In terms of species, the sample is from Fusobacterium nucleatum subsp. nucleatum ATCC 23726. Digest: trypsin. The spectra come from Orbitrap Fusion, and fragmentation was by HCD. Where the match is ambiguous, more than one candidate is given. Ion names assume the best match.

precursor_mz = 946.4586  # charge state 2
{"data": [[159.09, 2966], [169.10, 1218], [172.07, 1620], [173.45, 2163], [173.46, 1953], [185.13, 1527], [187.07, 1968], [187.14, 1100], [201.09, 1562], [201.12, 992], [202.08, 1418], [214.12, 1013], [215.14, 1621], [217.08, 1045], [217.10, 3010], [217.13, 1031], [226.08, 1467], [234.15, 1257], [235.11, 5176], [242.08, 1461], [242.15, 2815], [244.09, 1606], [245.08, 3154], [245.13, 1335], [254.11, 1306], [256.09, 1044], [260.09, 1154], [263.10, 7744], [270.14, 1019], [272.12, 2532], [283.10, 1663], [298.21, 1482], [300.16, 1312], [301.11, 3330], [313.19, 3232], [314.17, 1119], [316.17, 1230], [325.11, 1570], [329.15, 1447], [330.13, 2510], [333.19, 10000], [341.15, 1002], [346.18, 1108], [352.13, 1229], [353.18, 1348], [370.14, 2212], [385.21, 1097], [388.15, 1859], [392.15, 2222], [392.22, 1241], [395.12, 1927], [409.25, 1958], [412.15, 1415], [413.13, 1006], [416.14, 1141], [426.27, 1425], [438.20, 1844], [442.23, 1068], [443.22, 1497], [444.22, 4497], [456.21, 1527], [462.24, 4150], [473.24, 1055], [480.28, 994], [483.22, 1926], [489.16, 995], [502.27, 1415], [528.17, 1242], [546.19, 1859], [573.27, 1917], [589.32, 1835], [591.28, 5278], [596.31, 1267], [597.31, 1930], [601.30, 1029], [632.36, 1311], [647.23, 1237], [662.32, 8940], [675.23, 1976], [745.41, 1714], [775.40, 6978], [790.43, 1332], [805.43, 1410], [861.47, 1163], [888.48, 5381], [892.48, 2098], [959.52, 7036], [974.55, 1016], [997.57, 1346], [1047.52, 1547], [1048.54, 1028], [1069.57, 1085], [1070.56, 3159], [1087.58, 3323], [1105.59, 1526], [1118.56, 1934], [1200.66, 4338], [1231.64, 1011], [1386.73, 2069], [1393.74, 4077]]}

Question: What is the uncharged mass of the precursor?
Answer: A neutral mass of 1890.903 Da follows from (m/z − 1.00728) × 2.

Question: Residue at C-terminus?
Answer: K, that is, lysine.

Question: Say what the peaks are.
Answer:
mz,ion
333.19,y2 +WK
462.24,y3 +E
591.28,y4 +E
662.32,y5 +A
775.40,y6 +L
888.48,y7 +L
959.52,y8 +A
1087.58,y9 +Q
1200.66,y10 +L
1386.73,y12 +GE
263.10,b2 +FD
392.15,b3 +E
316.17,y2-NH3
444.22,y3-H2O
573.27,y4-H2O
1069.57,y9-H2O
1070.56,y9-NH3
489.16,b4-NH3
546.19,b5-NH3
675.23,b6-NH3
235.11,a2
172.07,int NG
185.13,int AL
187.07,int GE
201.09,int AE
217.08,int DE-CO
226.08,int EN-H2O
242.15,int LQ
244.09,int EN
245.08,int DE
283.10,int ENG-H2O
298.21,int ALL
300.16,int GEL
301.11,int ENG
313.19,int LQA
314.17,int LAE
330.13,int AEE
416.14,int DENG
426.27,int LQAL
442.23,int ELQA
443.22,int LAEE
159.09,immonium W

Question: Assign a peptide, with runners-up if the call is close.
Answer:
  FDENGELQALLAEEWK: almost certain, 99%